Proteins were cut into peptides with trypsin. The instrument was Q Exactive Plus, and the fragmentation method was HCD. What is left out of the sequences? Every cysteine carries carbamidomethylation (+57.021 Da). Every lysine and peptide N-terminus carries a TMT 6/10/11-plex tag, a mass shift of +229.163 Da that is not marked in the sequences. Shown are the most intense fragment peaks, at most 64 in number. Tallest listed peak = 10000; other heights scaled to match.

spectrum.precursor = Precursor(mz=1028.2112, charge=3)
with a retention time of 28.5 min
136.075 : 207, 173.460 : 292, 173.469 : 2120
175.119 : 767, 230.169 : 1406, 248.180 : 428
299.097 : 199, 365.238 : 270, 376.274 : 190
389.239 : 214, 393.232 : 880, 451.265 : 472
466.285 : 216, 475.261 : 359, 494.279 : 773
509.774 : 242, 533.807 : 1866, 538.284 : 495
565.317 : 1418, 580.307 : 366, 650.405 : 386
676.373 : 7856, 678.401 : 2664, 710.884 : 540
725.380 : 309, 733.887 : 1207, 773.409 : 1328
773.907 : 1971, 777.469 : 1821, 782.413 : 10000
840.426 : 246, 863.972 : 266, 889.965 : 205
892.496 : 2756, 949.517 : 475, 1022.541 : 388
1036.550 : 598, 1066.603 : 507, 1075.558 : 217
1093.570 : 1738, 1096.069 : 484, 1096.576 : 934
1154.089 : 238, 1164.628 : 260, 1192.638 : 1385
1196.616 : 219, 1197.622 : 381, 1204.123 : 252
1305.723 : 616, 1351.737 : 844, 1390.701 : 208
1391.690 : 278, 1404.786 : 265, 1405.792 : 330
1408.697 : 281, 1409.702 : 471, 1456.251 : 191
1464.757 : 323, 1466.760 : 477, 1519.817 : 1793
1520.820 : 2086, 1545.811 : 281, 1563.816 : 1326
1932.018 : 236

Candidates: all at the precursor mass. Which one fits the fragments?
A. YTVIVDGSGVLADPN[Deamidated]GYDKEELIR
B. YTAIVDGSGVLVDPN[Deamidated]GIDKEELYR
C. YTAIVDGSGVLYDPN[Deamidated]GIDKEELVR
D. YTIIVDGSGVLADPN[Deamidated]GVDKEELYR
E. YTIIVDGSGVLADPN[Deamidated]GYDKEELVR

YTAIVDGSGVLVDPN[Deamidated]GIDKEELYR, candidate B. Matching b and y ions: 11 for A, 25 for B, 13 for C, 7 for D and 3 for E.

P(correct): 99%
Peak annotations: 782.413 = y11++, 676.373 = y9++, 892.496 = b6, 678.401 = b4, 1520.820 = b13 iso1, 773.907 = y11-H2O++ iso1, 533.807 = y6++, 777.469 = b5, 1519.817 = b13, 1093.570 = b9, 565.317 = b3, 230.169 = tag ion, 1192.638 = b10, 773.409 = y11-H2O++, 1563.816 = y11, 733.887 = y10++, 1096.576 = y18++ iso1, 393.232 = b1, 1351.737 = y9, 494.279 = b2, 175.119 = y1, 1305.723 = b11, 1036.550 = b8, 1066.603 = y6, 1096.069 = y18++, 1466.760 = y10, 949.517 = b7, 451.265 = y3, 1022.541 = precursor-NH3+++, 650.405 = a4, 580.307 = y4, 1405.792 = b12 iso1, 725.380 = y10-NH3++, 1545.811 = y11-H2O, 365.238 = a1, 1404.786 = b12, 1075.558 = b9-H2O, 466.285 = a2, 136.075 = Y immonium